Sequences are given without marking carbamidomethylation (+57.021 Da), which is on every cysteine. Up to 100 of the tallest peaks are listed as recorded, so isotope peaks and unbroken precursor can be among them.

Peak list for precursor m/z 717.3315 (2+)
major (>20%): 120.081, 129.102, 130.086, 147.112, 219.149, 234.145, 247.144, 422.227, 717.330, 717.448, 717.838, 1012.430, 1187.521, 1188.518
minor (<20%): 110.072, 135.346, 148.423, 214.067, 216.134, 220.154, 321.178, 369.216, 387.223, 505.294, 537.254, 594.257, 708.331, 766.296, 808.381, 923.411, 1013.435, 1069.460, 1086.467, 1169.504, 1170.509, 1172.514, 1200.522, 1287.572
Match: FVTYDRDDTSSK
Match confidence: confident
Mods: none
Elemental formula: C61H92N16O24
Calculated monoisotopic mass: 1432.6470 Da
Cleavages seen: 9 of 11
Protein match: Fibrinogen C-terminal domain-containing protein (DPMN_186126, A0A9D4DLQ6)
Position in protein: 587-598
Precursor neutral mass: 1432.648 Da
Peak labels: 120.08 Imm-F, 129.10 y1-H2O, 130.09 y1-NH3, 147.11 y1, 216.13 y2-H2O, 219.15 a2, 220.15 a2 iso1, 234.15 y2, 247.14 b2, 321.18 y3, 422.23 y4, 537.25 y5, 594.26 y10++, 708.33 precursor-H2O++, 717.33 precursor++, 717.84 precursor++ iso1, 808.38 y7, 923.41 y8, 1012.43 b8, 1013.44 b8 iso1, 1069.46 y9-NH3, 1086.47 y9, 1169.50 y10-H2O, 1170.51 y10-H2O iso1, 1187.52 y10, 1188.52 y10 iso1, 1200.52 b10, 1287.57 b11

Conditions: The sample comes from Dreissena polymorpha. The study looks for immune proteins of the zebra mussel Dreissena polymorpha by exposing pooled hemolymph ex vivo for 4 h to the protozoan Cryptosporidium parvum or to RNA poly I:C (a virus mimic), against unexposed controls. Hemocytes and plasma were analysed separately by label-free shotgun proteomics, with five replicates per condition and compartment. The protease used was trypsin. The mass spectrometer was Q Exactive HF.